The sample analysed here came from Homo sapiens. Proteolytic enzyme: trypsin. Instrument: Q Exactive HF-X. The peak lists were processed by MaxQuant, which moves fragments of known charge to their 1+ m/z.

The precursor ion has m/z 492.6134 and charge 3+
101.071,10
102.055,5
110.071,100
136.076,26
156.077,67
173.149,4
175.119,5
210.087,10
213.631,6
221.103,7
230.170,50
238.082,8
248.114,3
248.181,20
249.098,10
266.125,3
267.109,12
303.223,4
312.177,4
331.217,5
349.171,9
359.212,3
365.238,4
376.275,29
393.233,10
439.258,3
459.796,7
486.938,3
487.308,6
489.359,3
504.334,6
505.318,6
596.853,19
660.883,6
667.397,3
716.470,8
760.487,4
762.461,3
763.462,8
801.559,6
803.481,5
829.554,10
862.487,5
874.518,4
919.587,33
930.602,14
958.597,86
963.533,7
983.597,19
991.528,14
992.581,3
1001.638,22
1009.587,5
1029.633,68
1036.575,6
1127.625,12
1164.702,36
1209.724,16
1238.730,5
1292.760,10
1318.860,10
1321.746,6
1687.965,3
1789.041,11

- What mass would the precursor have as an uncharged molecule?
  Take the m/z, subtract 1.00728, multiply what remains by 3, and you get 1474.818 Da.

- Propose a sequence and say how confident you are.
  1) (tmt)-EK(tmt)LEAYQH (99%)

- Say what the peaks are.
  101.071: Q immonium; 102.055: E immonium; 110.071: H immonium; 136.076: Y immonium; 156.077: y1; 230.170: cleaved tag; 266.125: y2-H2O; 267.109: y2-NH3; 331.217: a1; 359.212: b1; 486.938: parent-NH3³⁺; 596.853: b6²⁺; 660.883: b7²⁺; 716.470: b2; 801.559: a3; 829.554: b3; 930.602: a4; 958.597: b4; 1001.638: a5; 1029.633: b5